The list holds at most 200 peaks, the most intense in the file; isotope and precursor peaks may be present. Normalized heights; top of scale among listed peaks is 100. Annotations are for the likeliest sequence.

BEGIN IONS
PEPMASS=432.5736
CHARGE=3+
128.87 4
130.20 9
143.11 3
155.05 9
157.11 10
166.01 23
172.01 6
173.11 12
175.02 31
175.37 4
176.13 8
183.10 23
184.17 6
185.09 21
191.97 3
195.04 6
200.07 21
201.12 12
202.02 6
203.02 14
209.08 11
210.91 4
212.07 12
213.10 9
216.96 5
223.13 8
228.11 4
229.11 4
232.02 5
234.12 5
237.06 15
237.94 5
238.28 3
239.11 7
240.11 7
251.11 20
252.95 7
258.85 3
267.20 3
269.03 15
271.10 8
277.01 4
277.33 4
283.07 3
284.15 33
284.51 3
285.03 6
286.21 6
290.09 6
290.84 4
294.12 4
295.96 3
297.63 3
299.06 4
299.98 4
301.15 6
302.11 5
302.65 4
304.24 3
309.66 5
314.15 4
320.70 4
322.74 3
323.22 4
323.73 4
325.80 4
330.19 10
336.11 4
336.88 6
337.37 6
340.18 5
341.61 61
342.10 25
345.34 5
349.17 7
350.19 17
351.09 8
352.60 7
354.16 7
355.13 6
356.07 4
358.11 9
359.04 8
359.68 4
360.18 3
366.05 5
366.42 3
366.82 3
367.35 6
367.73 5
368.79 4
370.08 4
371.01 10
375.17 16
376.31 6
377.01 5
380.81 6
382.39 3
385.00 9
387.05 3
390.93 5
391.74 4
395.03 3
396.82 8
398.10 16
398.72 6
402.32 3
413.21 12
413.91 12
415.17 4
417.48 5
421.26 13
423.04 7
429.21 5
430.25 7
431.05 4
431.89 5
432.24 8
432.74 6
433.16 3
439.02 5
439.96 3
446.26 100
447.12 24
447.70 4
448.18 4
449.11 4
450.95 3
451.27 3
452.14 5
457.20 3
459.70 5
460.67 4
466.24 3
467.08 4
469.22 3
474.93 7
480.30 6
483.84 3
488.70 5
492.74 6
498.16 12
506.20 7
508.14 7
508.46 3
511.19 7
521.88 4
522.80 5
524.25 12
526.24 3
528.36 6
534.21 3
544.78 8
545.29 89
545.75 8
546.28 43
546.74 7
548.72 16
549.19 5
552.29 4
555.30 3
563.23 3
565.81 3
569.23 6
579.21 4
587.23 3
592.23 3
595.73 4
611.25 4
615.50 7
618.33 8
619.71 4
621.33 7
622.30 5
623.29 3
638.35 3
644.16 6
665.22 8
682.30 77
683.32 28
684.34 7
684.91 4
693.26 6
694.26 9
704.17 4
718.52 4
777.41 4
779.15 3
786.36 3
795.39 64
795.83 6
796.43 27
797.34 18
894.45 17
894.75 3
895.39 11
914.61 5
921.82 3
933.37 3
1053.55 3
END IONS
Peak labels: 175.02 y1, 375.17 y3, 446.26 y4, 545.29 y5, 682.30 y6, 341.61 y6++, 795.39 y7, 398.10 y7++, 894.45 y8, 498.16 y9++, 548.72 y10++, 200.07 b2, 301.15 b3, 157.11 y1-H2O, 358.11 y3-NH3, 447.12 y4 iso1, 683.32 y6 iso1
Top hit: AQTTVLHVAAER [firm]
Modifications: none; Theoretical neutral mass: 1294.6993 Da; Precursor mass error: -0.3 ppm; Cleavages seen: 9 of 11; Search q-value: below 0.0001; Protein's organism: Trichodesmium erythraeum; Neutral mass: 1294.699 Da; Stretches of unproven order: A1-Q2, A10-E11

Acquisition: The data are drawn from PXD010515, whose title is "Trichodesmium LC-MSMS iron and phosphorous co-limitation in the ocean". Origin (species): Trichodesmium erythraeum IMS101. Proteins extracted, embedded in polyacrylamide tube gel, reduced, alkylated, trypsin digested, peptides extracted; label-free LC-MS/MS on Orbitrap Fusion. Sample conditions: strain: IMS101. Digest: trypsin. Source instrument: Orbitrap Fusion. The fragment scans are low resolution (about ±0.5 m/z).